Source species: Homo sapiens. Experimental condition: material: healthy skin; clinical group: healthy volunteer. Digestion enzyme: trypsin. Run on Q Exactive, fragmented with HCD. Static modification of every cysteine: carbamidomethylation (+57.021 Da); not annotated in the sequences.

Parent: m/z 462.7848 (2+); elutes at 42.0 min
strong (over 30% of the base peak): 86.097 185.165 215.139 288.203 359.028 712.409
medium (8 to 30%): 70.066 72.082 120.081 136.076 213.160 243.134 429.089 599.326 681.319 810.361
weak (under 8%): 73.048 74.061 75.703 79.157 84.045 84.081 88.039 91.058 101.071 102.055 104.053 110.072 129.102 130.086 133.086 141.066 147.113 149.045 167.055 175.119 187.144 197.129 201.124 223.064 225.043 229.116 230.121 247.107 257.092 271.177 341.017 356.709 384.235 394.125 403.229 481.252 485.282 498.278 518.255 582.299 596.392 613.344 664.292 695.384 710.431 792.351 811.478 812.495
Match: LVLNRNPV - 99%
Mods: none | Chemical formula: C41H73N13O11 | Monoisotopic mass: 923.5553 Da | Precursor neutral mass: 923.555 Da
Identified fragments: 70.066 = immonium P; 72.082 = immonium V; 86.097 = immonium L/I; 185.165 = a2; 197.129 = y2-H2O; 213.160 = b2; 215.139 = y2; 356.709 = y6++; 384.235 = internal-LNR; 485.282 = y4; 498.278 = internal-LNRN; 582.299 = y5-NH3; 596.392 = b5; 599.326 = y5; 695.384 = y6-NH3; 710.431 = b6; 712.409 = y6; 811.478 = y7